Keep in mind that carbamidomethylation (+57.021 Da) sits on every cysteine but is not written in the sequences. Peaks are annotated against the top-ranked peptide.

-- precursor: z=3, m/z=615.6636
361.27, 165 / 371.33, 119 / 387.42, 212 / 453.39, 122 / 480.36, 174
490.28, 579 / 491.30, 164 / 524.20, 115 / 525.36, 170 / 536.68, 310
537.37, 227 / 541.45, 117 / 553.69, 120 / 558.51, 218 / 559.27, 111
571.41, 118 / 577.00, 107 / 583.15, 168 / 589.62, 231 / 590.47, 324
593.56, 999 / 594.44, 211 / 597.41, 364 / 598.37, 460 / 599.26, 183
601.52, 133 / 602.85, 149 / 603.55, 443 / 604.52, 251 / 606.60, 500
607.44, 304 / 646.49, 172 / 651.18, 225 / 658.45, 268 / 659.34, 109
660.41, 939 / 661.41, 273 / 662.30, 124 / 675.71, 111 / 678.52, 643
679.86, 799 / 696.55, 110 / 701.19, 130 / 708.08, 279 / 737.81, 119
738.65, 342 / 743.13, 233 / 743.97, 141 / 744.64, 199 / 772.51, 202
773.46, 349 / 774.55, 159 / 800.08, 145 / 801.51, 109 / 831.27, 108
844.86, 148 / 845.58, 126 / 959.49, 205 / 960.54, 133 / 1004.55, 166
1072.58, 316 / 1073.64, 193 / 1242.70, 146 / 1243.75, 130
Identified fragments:
m/z 361.27: y_3
m/z 490.28: y_4
m/z 660.41: y_6
m/z 773.46: y_7
m/z 387.42: y_7++
m/z 525.36: y_9++
m/z 831.27: y_15++
m/z 371.33: b_4
m/z 959.49: b_9
m/z 480.36: b_9++
m/z 1072.58: b_10
m/z 536.68: b_10++
m/z 593.56: b_11++
m/z 1242.70: b_12
m/z 678.52: b_13++
m/z 743.13: b_14++
m/z 491.30: y_4 iso1
m/z 661.41: y_6 iso1
m/z 774.55: y_7 iso1
m/z 960.54: b_9 iso1
m/z 1073.64: b_10 iso1
m/z 1243.75: b_12 iso1
Plausible peptides:
1. LAGEPTLNYLLGIEEGR	99%
Modified residues: none
Theoretical neutral mass: 1843.9680 Da
Intensity explained: 43%
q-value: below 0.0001
Observed mass: 1843.969 Da

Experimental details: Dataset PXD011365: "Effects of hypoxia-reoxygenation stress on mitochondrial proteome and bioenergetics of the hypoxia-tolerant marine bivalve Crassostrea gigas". Derived from Magallana gigas. Sample details: material: gill mitochondria; extract: phosphoprotein-enriched mitochondrial proteins. Proteins were proteolysed with trypsin. Fragment masses are of low resolution, good to about 0.5 m/z.